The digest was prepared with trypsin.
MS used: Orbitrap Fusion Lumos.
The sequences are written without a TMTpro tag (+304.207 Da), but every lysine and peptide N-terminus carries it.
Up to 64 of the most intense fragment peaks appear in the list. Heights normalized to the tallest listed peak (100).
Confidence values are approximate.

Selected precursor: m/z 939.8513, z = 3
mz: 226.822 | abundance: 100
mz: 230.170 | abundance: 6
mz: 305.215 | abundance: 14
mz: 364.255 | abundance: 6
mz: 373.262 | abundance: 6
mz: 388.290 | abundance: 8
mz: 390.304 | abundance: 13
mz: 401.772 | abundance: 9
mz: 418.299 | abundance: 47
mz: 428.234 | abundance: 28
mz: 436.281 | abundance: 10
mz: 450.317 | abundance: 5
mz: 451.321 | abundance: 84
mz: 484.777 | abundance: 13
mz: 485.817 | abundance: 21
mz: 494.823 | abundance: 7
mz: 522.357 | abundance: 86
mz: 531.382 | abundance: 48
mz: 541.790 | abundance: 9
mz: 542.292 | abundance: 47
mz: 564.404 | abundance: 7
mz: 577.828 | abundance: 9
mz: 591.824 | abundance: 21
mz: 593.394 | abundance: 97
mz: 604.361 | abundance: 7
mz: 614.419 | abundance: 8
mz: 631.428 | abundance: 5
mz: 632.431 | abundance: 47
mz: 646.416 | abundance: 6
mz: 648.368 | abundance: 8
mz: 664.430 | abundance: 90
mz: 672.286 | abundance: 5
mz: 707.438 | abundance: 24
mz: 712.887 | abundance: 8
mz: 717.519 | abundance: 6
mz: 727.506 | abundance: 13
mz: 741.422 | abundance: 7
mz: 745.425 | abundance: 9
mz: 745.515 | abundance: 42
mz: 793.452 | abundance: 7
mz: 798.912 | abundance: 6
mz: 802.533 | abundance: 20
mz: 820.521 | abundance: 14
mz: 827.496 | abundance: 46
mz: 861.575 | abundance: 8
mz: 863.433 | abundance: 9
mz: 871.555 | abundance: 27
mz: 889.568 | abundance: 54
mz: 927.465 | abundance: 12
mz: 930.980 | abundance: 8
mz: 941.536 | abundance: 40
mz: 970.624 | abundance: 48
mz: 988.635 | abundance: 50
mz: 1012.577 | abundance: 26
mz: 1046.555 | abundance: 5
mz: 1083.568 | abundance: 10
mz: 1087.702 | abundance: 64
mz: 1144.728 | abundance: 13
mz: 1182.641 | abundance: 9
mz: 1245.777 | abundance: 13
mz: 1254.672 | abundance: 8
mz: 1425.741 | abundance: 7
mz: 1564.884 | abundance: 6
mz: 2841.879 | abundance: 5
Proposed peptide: IITIGSVVGTM[Oxidation]GNGGQANYAAAK
Posterior probability: 0.99
Alternative assignments: none
Theoretical neutral mass: 2816.5352 Da | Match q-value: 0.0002 | Order taken from the database: G12-N13, G14-Q16
Peak identities: {"whole tag": 305.215, "a1": 390.304, "b1": 418.299, "y1": 451.321, "y2": 522.357, "b2": 531.382, "y3": 593.394, "b3-H2O": 614.419, "b3": 632.431, "y4": 664.430, "a4": 717.519, "b4-H2O": 727.506, "b4": 745.515, "b5": 802.533, "y5": 827.496, "a6": 861.575, "b6-H2O": 871.555, "b6": 889.568, "y6": 941.536, "b7-H2O": 970.624, "b7": 988.635, "y7": 1012.577, "b8": 1087.702, "b9": 1144.728, "b10": 1245.777, "y10": 1254.672, "y12": 1425.741}